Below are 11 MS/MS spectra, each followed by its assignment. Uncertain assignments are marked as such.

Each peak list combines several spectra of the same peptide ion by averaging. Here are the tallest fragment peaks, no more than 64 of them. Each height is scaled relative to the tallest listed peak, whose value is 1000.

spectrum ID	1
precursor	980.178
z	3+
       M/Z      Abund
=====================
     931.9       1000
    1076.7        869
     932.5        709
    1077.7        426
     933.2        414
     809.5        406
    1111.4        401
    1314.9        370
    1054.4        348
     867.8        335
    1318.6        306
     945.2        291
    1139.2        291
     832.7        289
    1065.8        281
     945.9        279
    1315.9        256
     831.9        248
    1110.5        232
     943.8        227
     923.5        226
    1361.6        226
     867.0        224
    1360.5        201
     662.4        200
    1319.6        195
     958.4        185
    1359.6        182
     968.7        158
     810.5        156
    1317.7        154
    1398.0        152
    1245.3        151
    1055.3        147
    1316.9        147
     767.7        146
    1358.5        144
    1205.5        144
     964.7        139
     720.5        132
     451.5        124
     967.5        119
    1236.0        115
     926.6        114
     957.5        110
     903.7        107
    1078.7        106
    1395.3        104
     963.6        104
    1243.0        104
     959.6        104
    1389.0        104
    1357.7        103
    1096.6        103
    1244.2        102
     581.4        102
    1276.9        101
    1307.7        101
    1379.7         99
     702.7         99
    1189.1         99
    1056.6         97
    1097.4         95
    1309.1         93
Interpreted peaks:
451.5	y(1)
581.4	b(2)
662.4	y(3)
767.7	b(10)^2+
809.5	b(4)
810.5	b(4) M+1
831.9	b(11)^2+
832.7	y(5)
867.8	b(12)^2+
931.9	b(13)^2+
1054.4	b(15)^2+
1065.8	y(16)^2+
1076.7	y(7)
1077.7	y(7) M+1
1110.5	b(16)^2+
1139.2	b(17)^2+
1276.9	y(9)
Proposed peptides:
1) [iTRAQ8plex]-YIIDGEWTHNEAEPFIGPNK[iTRAQ8plex], secure

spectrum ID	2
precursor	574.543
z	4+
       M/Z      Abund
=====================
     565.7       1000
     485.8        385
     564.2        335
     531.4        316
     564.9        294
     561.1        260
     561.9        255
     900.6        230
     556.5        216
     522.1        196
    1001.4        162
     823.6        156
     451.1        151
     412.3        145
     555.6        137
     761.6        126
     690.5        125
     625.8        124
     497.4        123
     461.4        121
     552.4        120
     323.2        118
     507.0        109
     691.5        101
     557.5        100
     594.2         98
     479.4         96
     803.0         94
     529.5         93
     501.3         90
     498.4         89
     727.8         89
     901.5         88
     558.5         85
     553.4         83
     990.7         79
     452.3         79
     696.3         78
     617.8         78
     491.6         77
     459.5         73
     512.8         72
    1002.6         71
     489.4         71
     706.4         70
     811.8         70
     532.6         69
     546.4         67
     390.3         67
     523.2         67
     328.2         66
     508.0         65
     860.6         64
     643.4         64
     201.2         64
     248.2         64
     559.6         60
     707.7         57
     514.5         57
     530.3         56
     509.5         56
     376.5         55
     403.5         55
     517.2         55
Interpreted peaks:
376.5	a(1)
461.4	b(2)
489.4	y(4)
531.4	y(10)^2+
552.4	b(10)-18^2+
803.0	b(15)^2+
823.6	b(6)
Proposed peptides:
1) [iTRAQ8plex]-VGPPPAPSGGLPGTDN[Deamidated]SDQAR, favoured
2) [iTRAQ8plex]-VGPPPAPSGGLPGTDNSDQ[Deamidated]AR, outside chance
The site of the modification is ambiguous.

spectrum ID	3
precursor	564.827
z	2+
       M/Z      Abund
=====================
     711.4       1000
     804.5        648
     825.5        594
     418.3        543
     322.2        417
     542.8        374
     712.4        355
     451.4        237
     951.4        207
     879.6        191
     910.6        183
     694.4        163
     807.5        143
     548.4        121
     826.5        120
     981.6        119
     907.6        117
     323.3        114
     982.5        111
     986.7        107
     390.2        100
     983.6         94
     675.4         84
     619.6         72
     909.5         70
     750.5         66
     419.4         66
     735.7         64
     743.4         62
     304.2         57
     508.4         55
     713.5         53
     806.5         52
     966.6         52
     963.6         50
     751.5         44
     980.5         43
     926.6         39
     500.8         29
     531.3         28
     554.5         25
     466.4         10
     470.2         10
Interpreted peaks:
304.2	y(2)-18
322.2	y(2)
390.2	a(1)
418.3	b(1)
419.4	b(1) M+1
451.4	y(3)-18
694.4	y(6)-17
711.4	y(6)
712.4	y(6) M+1
807.5	b(5)
926.6	a(6)
Proposed peptides:
1) [iTRAQ8plex]-LGANFFR, favoured

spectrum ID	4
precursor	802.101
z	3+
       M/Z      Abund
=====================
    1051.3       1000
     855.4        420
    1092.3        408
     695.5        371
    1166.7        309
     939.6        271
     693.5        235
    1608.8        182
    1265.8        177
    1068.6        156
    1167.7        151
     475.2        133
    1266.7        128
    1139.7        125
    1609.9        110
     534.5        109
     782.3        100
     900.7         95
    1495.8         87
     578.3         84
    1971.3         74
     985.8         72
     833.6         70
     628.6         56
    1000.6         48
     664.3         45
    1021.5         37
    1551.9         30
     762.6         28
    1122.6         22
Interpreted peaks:
475.2	b(2)
534.5	b(7)^2+
695.5	y(3)
855.4	b(13)^2+
939.6	b(6)
1122.6	y(7)-17
1139.7	y(7)
1166.7	b(8)
1167.7	b(8) M+1
1265.8	b(9)
1266.7	b(9) M+1
1495.8	b(11)
1608.8	b(12)
1609.9	b(12) M+1
Proposed peptides:
1) [iTRAQ8plex]-AVGMLYQVVDDITEDK[iTRAQ8plex], probable

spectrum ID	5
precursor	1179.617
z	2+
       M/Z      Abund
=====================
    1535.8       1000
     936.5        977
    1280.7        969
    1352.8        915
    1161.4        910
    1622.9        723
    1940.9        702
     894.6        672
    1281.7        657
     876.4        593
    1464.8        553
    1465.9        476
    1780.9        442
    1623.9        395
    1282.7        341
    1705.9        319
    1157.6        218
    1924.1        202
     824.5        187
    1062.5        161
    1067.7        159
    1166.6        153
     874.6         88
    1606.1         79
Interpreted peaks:
876.4	b(6)-18
894.6	b(6)
936.5	y(8)
1280.7	y(12)
1281.7	y(12) M+1
1464.8	y(14)
1465.9	y(14) M+1
1535.8	y(15)
1622.9	y(16)
1623.9	y(16) M+1
1705.9	b(15)
1780.9	y(18)
1940.9	y(19)
Proposed peptides:
1) [iTRAQ8plex]-LC[Carbamidomethyl]SASAIASGTVLGLFEDSR, probable

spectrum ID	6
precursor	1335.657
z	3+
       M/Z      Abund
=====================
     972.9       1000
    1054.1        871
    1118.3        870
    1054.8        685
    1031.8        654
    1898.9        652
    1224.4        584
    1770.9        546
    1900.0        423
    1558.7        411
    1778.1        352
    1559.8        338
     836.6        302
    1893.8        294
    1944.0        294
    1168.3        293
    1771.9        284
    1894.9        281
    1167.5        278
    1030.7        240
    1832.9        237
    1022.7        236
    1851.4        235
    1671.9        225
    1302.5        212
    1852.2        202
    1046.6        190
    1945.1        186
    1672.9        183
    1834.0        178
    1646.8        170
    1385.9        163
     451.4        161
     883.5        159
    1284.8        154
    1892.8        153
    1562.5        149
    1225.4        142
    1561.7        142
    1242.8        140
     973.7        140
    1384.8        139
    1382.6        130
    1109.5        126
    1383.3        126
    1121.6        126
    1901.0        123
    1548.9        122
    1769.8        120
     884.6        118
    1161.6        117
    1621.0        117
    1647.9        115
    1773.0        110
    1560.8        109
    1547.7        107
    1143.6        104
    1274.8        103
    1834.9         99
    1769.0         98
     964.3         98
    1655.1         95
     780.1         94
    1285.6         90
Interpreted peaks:
451.4	y(1)
780.1	b(12)^2+
836.6	b(13)^2+
883.5	y(5)
972.9	y(15)^2+
1022.7	b(16)-18^2+
1031.8	b(16)^2+
1046.6	y(6)
1054.1	y(16)^2+
1118.3	y(17)^2+
1143.6	b(8) or y(7)-18
1161.6	y(7)
1167.5	y(18)^2+
1224.4	y(19)^2+
1274.8	y(8)
1302.5	y(21)^2+
1382.6	y(22)^2+
1558.7	b(12)
1559.8	y(11)
1560.8	y(11) M+1
1561.7	b(26)^2+ or y(26)^2+
1655.1	b(28)^2+
1671.9	b(13) or y(12)-17
1769.0	b(30)-18^2+
1770.9	b(14)
1778.1	b(30)^2+
1898.9	b(15)
1900.0	b(15) M+1
1944.0	y(15)
1945.1	y(15) M+1
Proposed peptides:
1) [iTRAQ8plex]-DVDYSSGDVC[Carbamidomethyl]GVLVQYPGTEGEVLDYGEFVK[iTRAQ8plex], secure

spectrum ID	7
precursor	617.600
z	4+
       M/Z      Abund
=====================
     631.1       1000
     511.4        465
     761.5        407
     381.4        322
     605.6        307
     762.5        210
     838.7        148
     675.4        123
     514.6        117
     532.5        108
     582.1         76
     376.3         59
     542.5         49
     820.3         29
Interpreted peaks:
381.4	y(5)^2+
511.4	b(8)^2+
631.1	y(12)^2+
675.4	b(4)-18
761.5	y(5) or b(14)^2+
Proposed peptides:
1) [iTRAQ8plex]-FAVASVAAVSADAGGGAPAAAK[iTRAQ8plex], uncertain

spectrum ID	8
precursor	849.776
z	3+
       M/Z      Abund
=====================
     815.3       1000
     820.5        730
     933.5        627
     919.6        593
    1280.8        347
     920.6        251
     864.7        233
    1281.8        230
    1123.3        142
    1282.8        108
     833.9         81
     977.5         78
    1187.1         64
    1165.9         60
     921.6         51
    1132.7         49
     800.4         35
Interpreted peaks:
815.3	y(14)^2+
820.5	y(7)
864.7	b(13)^2+
919.6	b(6)
920.6	b(6) M+1
933.5	y(8)
1187.1	b(19)^2+
1280.8	y(11)
1281.8	y(11) M+1
Proposed peptides:
1) [iTRAQ8plex]-IVSEADGYQPHLIAPEQGYR, probable

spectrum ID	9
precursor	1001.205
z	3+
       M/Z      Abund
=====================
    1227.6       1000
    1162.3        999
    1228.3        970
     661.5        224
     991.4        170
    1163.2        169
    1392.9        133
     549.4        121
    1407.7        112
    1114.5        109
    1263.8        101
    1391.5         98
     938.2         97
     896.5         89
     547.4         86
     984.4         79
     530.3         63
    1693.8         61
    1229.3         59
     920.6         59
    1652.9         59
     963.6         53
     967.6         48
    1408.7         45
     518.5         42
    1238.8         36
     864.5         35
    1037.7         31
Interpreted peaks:
518.5	b(2)
530.3	y(2)-18
661.5	y(3)
864.5	b(6)
896.5	y(13)-18^2+
1114.5	b(19)^2+
1162.3	b(20)-18^2+
1227.6	b(21)^2+
1263.8	b(11)
1652.9	b(14)
Proposed peptides:
1) [iTRAQ8plex]-NVAAGM[Oxidation]TGGLAYLLDEDDTLLPK[iTRAQ8plex], uncertain

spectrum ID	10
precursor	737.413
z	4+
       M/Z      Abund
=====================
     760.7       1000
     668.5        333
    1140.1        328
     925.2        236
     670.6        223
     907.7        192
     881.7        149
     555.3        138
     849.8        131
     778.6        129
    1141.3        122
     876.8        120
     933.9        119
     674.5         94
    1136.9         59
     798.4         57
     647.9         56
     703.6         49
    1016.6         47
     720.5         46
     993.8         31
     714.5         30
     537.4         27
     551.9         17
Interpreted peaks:
537.4	b(2)-18
555.3	b(2)
668.5	b(3)
670.6	y(8)^2+
703.6	b(10)-18^2+
778.6	y(6)
798.4	y(18)^3+
876.8	y(12)^2+
907.7	y(7)
925.2	y(13)-18^2+
933.9	y(13)^2+
993.8	b(6)
1140.1	y(17)^2+
Proposed peptides:
1) [iTRAQ8plex]-SYLPDLSDVELAK[iTRAQ8plex]EVDYLLR, probable

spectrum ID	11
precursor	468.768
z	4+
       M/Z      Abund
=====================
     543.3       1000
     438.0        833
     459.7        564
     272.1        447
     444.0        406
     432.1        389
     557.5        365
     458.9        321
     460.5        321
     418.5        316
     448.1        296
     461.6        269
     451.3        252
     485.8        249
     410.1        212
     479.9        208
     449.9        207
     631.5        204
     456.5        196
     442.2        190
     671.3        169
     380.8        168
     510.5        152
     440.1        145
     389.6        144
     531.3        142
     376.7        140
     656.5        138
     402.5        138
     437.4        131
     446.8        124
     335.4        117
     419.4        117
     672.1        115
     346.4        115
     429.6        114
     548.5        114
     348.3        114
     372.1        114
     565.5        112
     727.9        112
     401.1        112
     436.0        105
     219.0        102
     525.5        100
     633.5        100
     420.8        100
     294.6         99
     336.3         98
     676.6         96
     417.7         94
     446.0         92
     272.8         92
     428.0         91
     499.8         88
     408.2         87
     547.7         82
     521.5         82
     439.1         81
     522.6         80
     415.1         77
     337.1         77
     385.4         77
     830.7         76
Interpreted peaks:
418.5	b(1)
419.4	b(1) M+1
451.3	y(9)^2+
543.3	y(5)
830.7	y(8)
Proposed peptides:
1) [iTRAQ8plex]-IIGATNPAASEPGTIR, secure

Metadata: Material from Arabidopsis thaliana was analysed. Tandem mass spectra were obtained by CID. The fragment scans are low resolution (about ±0.5 m/z).